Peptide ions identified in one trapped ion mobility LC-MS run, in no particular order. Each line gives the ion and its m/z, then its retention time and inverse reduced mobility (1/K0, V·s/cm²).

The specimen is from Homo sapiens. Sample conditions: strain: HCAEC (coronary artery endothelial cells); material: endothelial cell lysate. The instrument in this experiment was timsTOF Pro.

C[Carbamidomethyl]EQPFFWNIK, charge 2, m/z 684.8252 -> 1/K0 0.979, RT 32.6 min
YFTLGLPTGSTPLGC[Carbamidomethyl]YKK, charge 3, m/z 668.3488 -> 1/K0 0.878, RT 31.4 min
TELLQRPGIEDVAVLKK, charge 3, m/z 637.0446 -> 1/K0 0.910, RT 23.9 min
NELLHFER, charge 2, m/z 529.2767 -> 1/K0 0.898, RT 17.4 min
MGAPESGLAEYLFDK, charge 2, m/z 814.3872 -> 1/K0 1.071, RT 35.1 min
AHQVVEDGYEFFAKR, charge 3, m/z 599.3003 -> 1/K0 0.880, RT 22.2 min
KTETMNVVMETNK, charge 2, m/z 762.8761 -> 1/K0 1.042, RT 13.3 min
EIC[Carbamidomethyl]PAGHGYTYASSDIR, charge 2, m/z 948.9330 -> 1/K0 1.192, RT 16.6 min
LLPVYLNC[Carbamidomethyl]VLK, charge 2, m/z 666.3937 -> 1/K0 0.986, RT 34.9 min
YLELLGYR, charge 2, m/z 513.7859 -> 1/K0 0.881, RT 28.1 min
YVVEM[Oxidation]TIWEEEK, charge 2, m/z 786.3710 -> 1/K0 1.113, RT 10.5 min
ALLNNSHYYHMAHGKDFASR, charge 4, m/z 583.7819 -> 1/K0 0.922, RT 14.8 min
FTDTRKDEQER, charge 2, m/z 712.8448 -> 1/K0 0.980, RT 6.3 min
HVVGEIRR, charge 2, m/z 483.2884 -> 1/K0 0.866, RT 7.0 min
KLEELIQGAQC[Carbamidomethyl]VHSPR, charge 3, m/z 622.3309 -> 1/K0 0.948, RT 18.7 min
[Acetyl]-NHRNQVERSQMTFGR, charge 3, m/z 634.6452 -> 1/K0 0.934, RT 19.4 min
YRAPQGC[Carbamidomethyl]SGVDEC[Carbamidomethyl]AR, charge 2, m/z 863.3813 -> 1/K0 1.086, RT 9.6 min
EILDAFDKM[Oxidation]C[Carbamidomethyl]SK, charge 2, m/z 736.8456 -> 1/K0 1.046, RT 19.3 min
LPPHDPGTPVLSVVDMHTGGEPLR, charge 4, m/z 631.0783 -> 1/K0 0.943, RT 28.2 min
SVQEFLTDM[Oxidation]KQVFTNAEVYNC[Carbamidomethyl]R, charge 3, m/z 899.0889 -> 1/K0 1.025, RT 39.7 min
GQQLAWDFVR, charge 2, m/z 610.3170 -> 1/K0 0.941, RT 29.2 min
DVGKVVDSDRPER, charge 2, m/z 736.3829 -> 1/K0 1.024, RT 9.2 min
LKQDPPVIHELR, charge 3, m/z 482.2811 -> 1/K0 0.860, RT 14.2 min
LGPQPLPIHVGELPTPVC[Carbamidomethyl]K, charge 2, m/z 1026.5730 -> 1/K0 1.241, RT 31.1 min
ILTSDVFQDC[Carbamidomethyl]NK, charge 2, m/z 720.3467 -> 1/K0 1.041, RT 21.0 min
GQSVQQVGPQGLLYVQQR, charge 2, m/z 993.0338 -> 1/K0 1.181, RT 26.1 min